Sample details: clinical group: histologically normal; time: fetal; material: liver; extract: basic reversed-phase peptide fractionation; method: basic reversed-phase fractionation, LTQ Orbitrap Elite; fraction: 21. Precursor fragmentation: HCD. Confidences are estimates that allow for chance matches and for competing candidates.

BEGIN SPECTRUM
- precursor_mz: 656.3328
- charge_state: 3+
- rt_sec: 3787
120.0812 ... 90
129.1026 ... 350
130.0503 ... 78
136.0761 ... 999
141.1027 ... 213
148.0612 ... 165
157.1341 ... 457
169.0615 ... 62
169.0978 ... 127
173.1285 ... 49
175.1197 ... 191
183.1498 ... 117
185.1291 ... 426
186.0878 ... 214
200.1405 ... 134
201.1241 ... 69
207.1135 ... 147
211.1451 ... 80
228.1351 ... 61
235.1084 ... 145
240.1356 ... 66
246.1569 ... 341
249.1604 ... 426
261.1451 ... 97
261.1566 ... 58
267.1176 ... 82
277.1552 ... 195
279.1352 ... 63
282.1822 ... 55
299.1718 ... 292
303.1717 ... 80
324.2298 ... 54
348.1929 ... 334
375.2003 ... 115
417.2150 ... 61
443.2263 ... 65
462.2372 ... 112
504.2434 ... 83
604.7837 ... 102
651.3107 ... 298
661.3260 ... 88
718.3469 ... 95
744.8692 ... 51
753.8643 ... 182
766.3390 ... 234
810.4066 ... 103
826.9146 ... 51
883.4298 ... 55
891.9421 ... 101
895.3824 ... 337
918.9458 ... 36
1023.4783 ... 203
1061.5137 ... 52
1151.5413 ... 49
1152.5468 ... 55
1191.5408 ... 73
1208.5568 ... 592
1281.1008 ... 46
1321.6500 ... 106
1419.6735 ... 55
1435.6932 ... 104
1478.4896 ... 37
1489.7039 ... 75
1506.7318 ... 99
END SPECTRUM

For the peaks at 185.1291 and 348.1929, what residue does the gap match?
The spacing of 163.0638 matches tyrosine (Y), whose residue mass is 163.0633.

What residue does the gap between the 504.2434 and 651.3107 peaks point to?
The spacing comes out at 147.0673. That corresponds to phenylalanine (F), residue mass 147.0684.

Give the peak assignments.
120.0812 Imm-F | 136.0761 Imm-Y | 157.1341 a2 | 175.1197 y1 | 185.1291 b2 | 186.0878 int AN | 200.1405 int NI-CO | 207.1135 int AY-CO | 228.1351 int NI | 235.1084 int AY | 246.1569 y2 | 249.1604 int YL-CO | 277.1552 int YL | 299.1718 int LAN | 348.1929 b3 | 375.2003 y3 | 443.2263 int GQKE | 462.2372 int YLAN | 504.2434 y4 | 604.7837 y10^2+ | 651.3107 y5 | 661.3260 y11^2+ | 718.3469 y12^2+ | 753.8643 y13^2+ | 766.3390 y6 | 810.4066 y14^2+ | 883.4298 y15-NH3^2+ | 891.9421 y15^2+ | 895.3824 y7 | 918.9458 y16-NH3^2+ | 1023.4783 y8 | 1151.5413 y9 | 1152.5468 y9 isotope | 1191.5408 y10-NH3 | 1208.5568 y10 | 1321.6500 y11 | 1435.6932 y12 | 1489.7039 y13-NH3 | 1506.7318 y13

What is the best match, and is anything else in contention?
IAYLANIGQKEDFEEAR - 0.99